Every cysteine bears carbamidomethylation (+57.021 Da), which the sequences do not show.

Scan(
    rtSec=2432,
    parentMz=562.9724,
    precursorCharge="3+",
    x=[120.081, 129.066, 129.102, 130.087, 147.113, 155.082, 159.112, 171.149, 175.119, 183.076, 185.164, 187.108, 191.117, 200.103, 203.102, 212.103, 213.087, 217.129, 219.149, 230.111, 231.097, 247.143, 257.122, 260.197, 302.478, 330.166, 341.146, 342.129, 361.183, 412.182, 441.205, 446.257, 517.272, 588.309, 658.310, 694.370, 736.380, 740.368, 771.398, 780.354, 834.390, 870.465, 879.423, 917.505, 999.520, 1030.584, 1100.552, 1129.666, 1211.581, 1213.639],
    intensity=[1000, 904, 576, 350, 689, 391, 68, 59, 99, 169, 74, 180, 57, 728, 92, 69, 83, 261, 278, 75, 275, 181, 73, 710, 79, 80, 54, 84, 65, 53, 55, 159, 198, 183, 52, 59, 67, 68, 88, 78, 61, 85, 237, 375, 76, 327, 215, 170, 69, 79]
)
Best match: AGAQTEVLSIRDGEIK
Certainty: 99%
Molecular formula: C71H123N21O26 | Monoisotopic mass: 1685.8948 Da | Precursor mass error: +0.3 ppm | Share of listed intensity explained: 55% | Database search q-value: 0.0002 | Neutral mass: 1685.895 Da | Order taken from the database: A1-G2, Q4-E6, S9-D12, G13-E14
Fragment annotation: 129.066 b2 | 129.102 y1-H2O | 130.087 y1-NH3 | 147.113 y1 | 200.103 b3 | 203.102 internal-TE-CO | 212.103 internal-QT-H2O | 213.087 internal-TE-H2O | 230.111 internal-QT | 231.097 internal-TE | 257.122 internal-GAQ | 260.197 y2 | 330.166 internal-TEV | 412.182 b5-NH3 | 446.257 y4 | 917.505 y8 | 1030.584 y9 | 1129.666 y10

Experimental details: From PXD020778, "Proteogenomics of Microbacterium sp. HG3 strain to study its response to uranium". Material from Microbacterium sp. was analysed. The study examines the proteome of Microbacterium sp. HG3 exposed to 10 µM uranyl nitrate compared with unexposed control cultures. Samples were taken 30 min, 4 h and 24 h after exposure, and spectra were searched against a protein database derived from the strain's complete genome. Sample conditions: strain: HG3. Enzymatic digestion was performed using trypsin. MS instrument: Q Exactive HF.